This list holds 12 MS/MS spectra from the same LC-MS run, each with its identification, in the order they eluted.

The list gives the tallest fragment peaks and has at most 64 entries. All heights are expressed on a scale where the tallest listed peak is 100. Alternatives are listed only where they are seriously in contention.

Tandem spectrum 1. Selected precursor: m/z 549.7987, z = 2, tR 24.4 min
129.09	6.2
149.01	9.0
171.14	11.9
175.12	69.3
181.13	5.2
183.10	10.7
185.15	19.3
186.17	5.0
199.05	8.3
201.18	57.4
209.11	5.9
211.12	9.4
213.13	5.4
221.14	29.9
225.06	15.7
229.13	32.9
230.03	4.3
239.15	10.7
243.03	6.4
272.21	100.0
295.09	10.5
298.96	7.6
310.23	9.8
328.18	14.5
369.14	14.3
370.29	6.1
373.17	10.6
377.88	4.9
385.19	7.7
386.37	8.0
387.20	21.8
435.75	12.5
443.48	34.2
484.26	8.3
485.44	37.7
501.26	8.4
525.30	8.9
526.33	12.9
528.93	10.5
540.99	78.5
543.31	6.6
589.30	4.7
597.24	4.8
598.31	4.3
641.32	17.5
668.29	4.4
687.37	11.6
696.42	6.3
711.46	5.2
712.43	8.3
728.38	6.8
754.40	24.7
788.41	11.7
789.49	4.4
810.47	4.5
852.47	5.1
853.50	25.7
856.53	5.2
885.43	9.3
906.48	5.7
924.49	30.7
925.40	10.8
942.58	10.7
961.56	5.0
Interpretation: EVVLDRPDR
Confidence: 0.99
Explained intensity: 62%
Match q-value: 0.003
Measured neutral mass: 1097.583 Da
Peak labels: 175.12 -> y1 | 201.18 -> a2 | 211.12 -> b2-H2O | 229.13 -> b2 | 272.21 -> y4^2 | 310.23 -> b3-H2O | 328.18 -> b3 | 369.14 -> y3-H2O | 386.37 -> y6^2 | 387.20 -> y3 | 435.75 -> y7^2 | 485.44 -> y8^2 | 525.30 -> y4-H2O | 540.99 -> precursor-H2O^2 | 543.31 -> y4 | 641.32 -> y5-NH3 | 712.43 -> b6 | 754.40 -> y6-NH3 | 852.47 -> y7-H2O | 853.50 -> y7-NH3 | 906.48 -> b8-H2O | 924.49 -> b8 | 925.40 -> b8 13C

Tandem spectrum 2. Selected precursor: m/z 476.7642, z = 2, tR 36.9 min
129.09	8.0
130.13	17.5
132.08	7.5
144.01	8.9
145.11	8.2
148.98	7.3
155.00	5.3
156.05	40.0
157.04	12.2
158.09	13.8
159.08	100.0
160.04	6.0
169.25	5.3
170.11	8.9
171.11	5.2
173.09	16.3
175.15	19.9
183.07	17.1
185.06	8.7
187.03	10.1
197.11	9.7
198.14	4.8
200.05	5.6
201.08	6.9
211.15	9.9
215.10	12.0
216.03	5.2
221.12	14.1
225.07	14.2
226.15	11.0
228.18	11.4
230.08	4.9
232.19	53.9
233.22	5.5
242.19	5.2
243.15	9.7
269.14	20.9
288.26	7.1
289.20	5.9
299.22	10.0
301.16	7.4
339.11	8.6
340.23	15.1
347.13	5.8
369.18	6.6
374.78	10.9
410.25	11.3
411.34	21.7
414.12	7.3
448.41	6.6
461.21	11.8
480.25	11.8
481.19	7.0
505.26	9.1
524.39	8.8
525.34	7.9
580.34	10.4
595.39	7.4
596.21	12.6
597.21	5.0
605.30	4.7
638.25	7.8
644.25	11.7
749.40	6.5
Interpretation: SVQNLAALH
Confidence: 0.99
Explained intensity: 33%
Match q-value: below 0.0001
Protein's organism: Mycolicibacterium smegmatis
Measured neutral mass: 951.514 Da
Peak labels: 156.05 -> y1 | 159.08 -> a2 | 187.03 -> b2 | 269.14 -> y2 | 340.23 -> y3 | 411.34 -> y4 | 524.39 -> y5 | 595.39 -> b6-H2O | 596.21 -> b6-NH3 | 597.21 -> b6-NH3 13C | 638.25 -> y6 | 749.40 -> y7-NH3

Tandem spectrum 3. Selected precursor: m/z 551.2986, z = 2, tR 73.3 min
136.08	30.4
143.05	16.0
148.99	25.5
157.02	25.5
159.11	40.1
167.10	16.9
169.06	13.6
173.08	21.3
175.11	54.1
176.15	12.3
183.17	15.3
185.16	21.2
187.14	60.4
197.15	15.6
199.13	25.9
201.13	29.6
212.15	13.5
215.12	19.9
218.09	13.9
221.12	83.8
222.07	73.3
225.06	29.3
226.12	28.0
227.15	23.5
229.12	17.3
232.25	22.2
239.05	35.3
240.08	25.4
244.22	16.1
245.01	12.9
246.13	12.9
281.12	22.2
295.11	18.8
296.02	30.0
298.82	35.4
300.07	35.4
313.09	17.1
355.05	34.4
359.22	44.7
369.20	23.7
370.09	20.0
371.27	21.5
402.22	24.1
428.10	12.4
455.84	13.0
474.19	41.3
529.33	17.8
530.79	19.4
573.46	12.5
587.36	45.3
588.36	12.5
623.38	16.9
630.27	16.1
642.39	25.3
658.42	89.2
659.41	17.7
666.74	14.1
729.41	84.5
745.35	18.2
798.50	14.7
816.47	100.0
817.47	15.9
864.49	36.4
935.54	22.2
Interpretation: GDLSAAIDALR
Confidence: 0.99
Explained intensity: 30%
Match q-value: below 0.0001
Protein's organism: Mycolicibacterium smegmatis
Measured neutral mass: 1100.583 Da
Peak labels: 157.02 -> y1-H2O | 173.08 -> b2 | 175.11 -> y1 | 359.22 -> y3 | 474.19 -> y4 | 587.36 -> y5 | 588.36 -> y5 13C | 658.42 -> y6 | 659.41 -> y6 13C | 729.41 -> y7 | 816.47 -> y8 | 817.47 -> y8 13C

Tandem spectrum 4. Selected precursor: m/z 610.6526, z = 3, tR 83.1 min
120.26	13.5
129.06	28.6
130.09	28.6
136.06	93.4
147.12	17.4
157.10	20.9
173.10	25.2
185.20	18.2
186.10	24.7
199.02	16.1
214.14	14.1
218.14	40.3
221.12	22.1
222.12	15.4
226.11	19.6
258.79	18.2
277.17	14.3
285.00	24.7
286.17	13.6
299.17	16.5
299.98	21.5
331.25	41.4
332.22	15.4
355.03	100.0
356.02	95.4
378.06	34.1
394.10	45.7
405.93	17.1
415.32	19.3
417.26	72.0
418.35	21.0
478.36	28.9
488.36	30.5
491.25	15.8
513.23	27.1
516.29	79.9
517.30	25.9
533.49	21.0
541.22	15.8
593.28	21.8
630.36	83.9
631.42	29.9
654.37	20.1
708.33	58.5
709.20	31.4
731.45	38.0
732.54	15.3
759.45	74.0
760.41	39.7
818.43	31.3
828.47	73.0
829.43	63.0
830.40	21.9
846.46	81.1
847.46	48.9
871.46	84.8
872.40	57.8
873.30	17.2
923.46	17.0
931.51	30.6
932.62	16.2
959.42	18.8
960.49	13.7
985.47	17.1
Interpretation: RFIVNESIYDDFLAK
Confidence: 0.99
Explained intensity: 51%
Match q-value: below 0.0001
Measured neutral mass: 1828.936 Da
Peak labels: 129.06 -> y1-H2O or a1 | 130.09 -> y1-NH3 | 136.06 -> imm(Y) | 147.12 -> y1 | 218.14 -> y2 | 258.79 -> b4^2 | 331.25 -> y3 | 417.26 -> b3 | 418.35 -> b3 13C | 478.36 -> y4 | 516.29 -> b4 | 517.30 -> b4 13C | 593.28 -> y5 | 630.36 -> b5 | 631.42 -> b5 13C | 708.33 -> y6 | 709.20 -> y6 13C | 759.45 -> b6 | 760.41 -> b6 13C | 846.46 -> b7 | 847.46 -> b7 13C | 871.46 -> y7 | 872.40 -> y7 13C | 959.42 -> b8 | 960.49 -> b8 13C

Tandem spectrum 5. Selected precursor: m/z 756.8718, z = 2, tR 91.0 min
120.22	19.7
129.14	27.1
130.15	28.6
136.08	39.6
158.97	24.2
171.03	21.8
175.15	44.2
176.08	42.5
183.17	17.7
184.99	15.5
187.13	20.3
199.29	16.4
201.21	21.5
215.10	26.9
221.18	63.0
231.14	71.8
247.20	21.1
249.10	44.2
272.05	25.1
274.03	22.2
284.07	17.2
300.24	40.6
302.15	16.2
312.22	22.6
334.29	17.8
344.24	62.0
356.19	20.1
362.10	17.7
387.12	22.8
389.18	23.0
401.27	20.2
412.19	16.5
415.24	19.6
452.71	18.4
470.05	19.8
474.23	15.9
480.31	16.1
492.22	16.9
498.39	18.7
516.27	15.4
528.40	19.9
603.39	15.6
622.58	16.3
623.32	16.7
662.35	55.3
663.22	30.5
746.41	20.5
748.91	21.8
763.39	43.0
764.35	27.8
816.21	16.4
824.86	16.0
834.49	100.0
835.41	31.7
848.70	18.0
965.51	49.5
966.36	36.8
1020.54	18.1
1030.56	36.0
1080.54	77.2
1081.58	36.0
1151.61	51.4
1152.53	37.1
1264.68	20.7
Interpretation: FTLADMATGLETSR
Confidence: 0.99
Explained intensity: 52%
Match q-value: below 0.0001
Protein's organism: Mycolicibacterium smegmatis
Measured neutral mass: 1511.729 Da
Peak labels: 175.15 -> y1 | 221.18 -> a2 | 231.14 -> b2-H2O | 249.10 -> b2 | 334.29 -> a3 | 344.24 -> b3-H2O | 362.10 -> b3 | 415.24 -> b4-H2O | 474.23 -> y4-H2O or y9-H2O^2 | 492.22 -> y4 | 662.35 -> y6 | 663.22 -> y6 13C | 746.41 -> y7-NH3 | 763.39 -> y7 | 834.49 -> y8 | 835.41 -> y8 13C | 965.51 -> y9 | 966.36 -> y9 13C | 1080.54 -> y10 | 1081.58 -> y10 13C | 1151.61 -> y11 | 1152.53 -> y11 13C | 1264.68 -> y12

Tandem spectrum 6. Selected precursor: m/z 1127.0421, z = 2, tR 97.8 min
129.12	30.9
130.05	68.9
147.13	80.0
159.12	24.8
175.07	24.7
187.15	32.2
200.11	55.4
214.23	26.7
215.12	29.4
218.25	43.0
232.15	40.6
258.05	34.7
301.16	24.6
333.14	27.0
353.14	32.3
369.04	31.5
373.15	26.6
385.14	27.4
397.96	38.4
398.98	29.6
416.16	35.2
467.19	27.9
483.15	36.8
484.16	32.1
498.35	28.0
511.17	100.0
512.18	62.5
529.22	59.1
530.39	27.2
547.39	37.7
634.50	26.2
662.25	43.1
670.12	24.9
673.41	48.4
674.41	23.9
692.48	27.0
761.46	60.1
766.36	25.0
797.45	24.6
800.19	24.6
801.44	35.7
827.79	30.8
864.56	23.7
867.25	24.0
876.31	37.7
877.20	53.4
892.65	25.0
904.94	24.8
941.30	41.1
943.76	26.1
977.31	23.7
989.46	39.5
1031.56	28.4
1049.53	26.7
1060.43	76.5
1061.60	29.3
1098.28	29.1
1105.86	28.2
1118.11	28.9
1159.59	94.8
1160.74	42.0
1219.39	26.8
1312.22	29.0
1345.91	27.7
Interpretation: EGDNLYTDSVVALDVDTGEIK
Confidence: 0.99
Explained intensity: 43%
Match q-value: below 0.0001
Protein's organism: Mycolicibacterium smegmatis
Measured neutral mass: 2252.070 Da
Peak labels: 129.12 -> y1-H2O | 147.13 -> y1 | 159.12 -> a2 | 187.15 -> b2 | 416.16 -> b4 | 511.17 -> b5-H2O | 529.22 -> b5 | 530.39 -> b5 13C | 547.39 -> y5 | 662.25 -> y6 | 673.41 -> y13^2 | 692.48 -> b6 | 761.46 -> y7 | 876.31 -> y8 | 977.31 -> b9-H2O | 989.46 -> y9 | 1060.43 -> y10 | 1061.60 -> y10 13C | 1118.11 -> precursor-H2O^2 | 1159.59 -> y11 | 1160.74 -> y11 13C | 1345.91 -> y13

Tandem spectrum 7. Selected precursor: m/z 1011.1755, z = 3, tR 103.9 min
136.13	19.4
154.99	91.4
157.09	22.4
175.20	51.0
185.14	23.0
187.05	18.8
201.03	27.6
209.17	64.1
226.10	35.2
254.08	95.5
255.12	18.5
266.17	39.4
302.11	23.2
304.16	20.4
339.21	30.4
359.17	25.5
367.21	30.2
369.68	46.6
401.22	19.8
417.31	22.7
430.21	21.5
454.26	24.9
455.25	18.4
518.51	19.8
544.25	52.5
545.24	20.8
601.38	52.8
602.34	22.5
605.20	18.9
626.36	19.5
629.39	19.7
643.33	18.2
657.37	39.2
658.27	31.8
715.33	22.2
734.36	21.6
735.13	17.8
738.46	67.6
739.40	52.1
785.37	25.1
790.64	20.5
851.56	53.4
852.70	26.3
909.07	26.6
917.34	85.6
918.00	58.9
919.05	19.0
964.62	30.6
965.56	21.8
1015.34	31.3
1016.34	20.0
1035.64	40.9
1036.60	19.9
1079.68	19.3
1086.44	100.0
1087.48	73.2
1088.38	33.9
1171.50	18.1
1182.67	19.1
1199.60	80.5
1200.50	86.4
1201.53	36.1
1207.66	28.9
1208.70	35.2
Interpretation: AHGYDLGADDAIPGVISGDGDALIHALIER
Confidence: 0.99
Explained intensity: 53%
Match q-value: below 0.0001
Protein's organism: Mycolicibacterium smegmatis
Measured neutral mass: 3030.505 Da
Peak labels: 136.13 -> imm(Y) | 157.09 -> y1-H2O | 175.20 -> y1 | 209.17 -> b2 | 266.17 -> b3 | 304.16 -> y2 | 401.22 -> a4 | 417.31 -> y3 | 518.51 -> y9^2 | 544.25 -> b5 | 545.24 -> b5 13C | 601.38 -> y5 | 602.34 -> y5 13C | 629.39 -> a6 | 657.37 -> b6 | 738.46 -> y6 | 785.37 -> b8 | 790.64 -> y15^2 | 851.56 -> y7 | 852.70 -> y7 13C | 917.34 -> y18^2 | 964.62 -> y8 | 965.56 -> y8 13C | 1015.34 -> b10 | 1016.34 -> b10 13C | 1035.64 -> y9 | 1036.60 -> y9 13C | 1086.44 -> b11 | 1087.48 -> b11 13C | 1199.60 -> b12 | 1207.66 -> y11

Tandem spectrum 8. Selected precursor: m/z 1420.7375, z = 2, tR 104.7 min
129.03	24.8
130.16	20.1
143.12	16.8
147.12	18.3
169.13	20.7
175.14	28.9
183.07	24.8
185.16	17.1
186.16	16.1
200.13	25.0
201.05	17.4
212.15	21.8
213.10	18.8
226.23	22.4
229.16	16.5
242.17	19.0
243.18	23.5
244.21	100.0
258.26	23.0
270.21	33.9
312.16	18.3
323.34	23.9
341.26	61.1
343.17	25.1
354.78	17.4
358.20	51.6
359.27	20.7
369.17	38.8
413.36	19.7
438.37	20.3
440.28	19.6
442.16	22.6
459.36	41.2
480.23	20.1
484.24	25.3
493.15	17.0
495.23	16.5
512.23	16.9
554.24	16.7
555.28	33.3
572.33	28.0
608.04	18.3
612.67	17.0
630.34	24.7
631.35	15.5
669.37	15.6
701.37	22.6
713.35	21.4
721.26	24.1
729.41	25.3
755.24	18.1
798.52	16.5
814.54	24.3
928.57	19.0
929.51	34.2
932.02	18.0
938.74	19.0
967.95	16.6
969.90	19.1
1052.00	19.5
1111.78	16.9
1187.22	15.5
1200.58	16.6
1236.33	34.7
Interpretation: EAGLPDGVFNVLQGDKTAVDELLTNPK
Confidence: 0.90
Explained intensity: 35%
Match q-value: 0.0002
Protein's organism: Mycolicibacterium smegmatis
Measured neutral mass: 2839.460 Da
Peak labels: 147.12 -> y1 | 183.07 -> b2-H2O | 226.23 -> y2-H2O | 244.21 -> y2 | 258.26 -> b3 | 341.26 -> y3-NH3 | 343.17 -> a4 | 358.20 -> y3 | 440.28 -> a5 | 459.36 -> y4 | 555.28 -> a6 | 572.33 -> y5 | 814.54 -> y7 | 929.51 -> y8 | 1187.22 -> y22^2 | 1200.58 -> y11

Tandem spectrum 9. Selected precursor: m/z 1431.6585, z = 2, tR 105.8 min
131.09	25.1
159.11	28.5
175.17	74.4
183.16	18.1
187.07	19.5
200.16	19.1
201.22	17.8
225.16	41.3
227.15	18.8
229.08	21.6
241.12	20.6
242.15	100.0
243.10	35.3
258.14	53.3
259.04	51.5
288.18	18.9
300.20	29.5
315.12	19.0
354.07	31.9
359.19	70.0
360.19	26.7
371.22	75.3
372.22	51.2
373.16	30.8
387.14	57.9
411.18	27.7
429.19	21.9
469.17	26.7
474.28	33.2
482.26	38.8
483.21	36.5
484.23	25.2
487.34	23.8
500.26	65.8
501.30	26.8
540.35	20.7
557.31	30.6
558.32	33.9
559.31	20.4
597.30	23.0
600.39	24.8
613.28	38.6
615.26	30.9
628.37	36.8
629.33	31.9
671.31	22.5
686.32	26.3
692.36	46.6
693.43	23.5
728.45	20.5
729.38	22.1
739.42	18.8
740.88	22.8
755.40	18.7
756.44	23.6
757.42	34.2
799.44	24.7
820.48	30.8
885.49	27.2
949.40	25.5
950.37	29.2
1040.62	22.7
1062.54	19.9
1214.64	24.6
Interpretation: LQEELDAADAWDIDSQLEQAM(ox)DALR
Confidence: 0.99
Explained intensity: 40%
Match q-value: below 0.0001
Protein's organism: Mycolicibacterium smegmatis
Measured neutral mass: 2861.302 Da
Peak labels: 159.11 -> imm(W) | 175.17 -> y1 | 225.16 -> b2-NH3 | 242.15 -> b2 | 288.18 -> y2 | 359.19 -> y3 | 371.22 -> b3 | 474.28 -> y4 | 482.26 -> b4-H2O | 500.26 -> b4 | 501.30 -> b4 13C | 613.28 -> b5 | 692.36 -> y6 | 693.43 -> y6 13C | 728.45 -> b6 | 799.44 -> b7 | 820.48 -> y7 | 949.40 -> y8 | 1062.54 -> y9 | 1214.64 -> a11

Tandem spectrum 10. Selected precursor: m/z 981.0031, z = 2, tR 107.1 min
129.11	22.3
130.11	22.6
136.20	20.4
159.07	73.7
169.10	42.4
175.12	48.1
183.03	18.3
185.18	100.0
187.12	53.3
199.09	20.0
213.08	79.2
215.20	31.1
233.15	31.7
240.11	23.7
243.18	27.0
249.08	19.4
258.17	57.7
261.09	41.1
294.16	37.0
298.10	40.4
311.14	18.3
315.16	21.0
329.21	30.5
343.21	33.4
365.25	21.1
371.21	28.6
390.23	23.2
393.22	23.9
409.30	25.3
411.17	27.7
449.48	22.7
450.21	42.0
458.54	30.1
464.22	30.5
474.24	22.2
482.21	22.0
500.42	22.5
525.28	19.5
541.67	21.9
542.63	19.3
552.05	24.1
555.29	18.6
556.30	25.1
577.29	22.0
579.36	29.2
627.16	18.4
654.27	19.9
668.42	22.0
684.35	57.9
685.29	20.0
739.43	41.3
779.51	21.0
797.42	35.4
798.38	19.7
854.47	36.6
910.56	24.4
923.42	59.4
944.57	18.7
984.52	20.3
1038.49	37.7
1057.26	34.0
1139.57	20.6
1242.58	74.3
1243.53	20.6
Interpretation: VIAPDFNFM(ox)LIGAAFYR
Confidence: 0.99
Explained intensity: 23%
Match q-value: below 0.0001
Protein's organism: Mycolicibacterium smegmatis
Measured neutral mass: 1959.992 Da
Peak labels: 136.20 -> imm(Y) | 175.12 -> y1 | 185.18 -> a2 | 213.08 -> b2 | 556.30 -> y4 | 684.35 -> y6 | 685.29 -> y6 13C | 739.43 -> b7-H2O | 797.42 -> y7 | 798.38 -> y7 13C | 910.56 -> y8

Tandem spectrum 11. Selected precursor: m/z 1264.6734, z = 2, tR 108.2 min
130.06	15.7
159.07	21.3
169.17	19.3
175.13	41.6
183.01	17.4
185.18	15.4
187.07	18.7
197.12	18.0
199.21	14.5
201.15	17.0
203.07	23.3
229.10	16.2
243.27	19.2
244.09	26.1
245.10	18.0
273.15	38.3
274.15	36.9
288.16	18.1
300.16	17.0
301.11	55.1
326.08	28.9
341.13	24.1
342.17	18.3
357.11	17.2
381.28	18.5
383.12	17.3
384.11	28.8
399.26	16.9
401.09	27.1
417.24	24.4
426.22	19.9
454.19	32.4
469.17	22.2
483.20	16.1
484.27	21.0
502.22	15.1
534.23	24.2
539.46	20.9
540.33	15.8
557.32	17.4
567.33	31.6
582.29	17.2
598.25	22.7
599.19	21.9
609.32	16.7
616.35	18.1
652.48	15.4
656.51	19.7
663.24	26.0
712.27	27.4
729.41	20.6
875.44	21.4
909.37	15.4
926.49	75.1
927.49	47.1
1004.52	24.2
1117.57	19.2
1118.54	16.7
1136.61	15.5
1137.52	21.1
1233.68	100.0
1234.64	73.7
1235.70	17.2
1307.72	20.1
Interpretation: NWTVDIPIDQLPPLPPLSDELR
Confidence: 0.90
Explained intensity: 43%
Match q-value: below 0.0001
Protein's organism: Mycolicibacterium smegmatis
Measured neutral mass: 2527.332 Da
Peak labels: 159.07 -> imm(W) | 175.13 -> y1 | 273.15 -> a2 | 288.16 -> y2 | 301.11 -> b2 | 384.11 -> b3-H2O | 399.26 -> y3-H2O | 417.24 -> y3 | 483.20 -> b4-H2O | 484.27 -> b4-NH3 | 598.25 -> b5-H2O | 616.35 -> b5 | 712.27 -> b6-NH3 | 729.41 -> b6 | 926.49 -> y8 | 927.49 -> y8 13C | 1136.61 -> y10 | 1233.68 -> y11 | 1234.64 -> y11 13C

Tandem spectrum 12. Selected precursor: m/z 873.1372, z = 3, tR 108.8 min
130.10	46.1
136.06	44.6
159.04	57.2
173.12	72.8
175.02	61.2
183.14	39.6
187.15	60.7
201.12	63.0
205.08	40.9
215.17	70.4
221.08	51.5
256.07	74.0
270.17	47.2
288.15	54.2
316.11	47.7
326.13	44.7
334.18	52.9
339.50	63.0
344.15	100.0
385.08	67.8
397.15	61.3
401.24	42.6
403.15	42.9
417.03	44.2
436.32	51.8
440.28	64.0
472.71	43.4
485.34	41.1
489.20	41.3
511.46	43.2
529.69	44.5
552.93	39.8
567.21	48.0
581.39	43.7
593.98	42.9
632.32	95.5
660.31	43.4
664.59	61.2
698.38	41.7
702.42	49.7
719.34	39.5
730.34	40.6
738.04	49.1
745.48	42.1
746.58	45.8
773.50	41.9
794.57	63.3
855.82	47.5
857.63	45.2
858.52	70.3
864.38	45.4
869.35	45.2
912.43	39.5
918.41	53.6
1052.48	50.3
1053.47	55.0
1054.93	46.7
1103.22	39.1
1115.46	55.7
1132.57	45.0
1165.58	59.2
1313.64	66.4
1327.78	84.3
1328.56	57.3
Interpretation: AEFLSTLADTLQPGDSLLLGTDLVK
Confidence: 0.90
Explained intensity: 14%
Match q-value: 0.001
Protein's organism: Mycolicibacterium smegmatis
Measured neutral mass: 2616.390 Da
Peak labels: 173.12 -> a2 | 201.12 -> b2 | 632.32 -> y6 | 664.59 -> y13^2 | 745.48 -> y7 | 858.52 -> y8 | 1327.78 -> y13

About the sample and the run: Sample organism: Mycolicibacterium smegmatis. Recorded for this sample: material: whole cells; medium: Middlebrook 7H9; time: mid-exponential phase (OD600 0.8); genotype: nagA deletion mutant. For digestion, trypsin was used. Instrument used: Orbitrap Fusion. Low-resolution MS/MS; allow 0.5 m/z on fragment masses.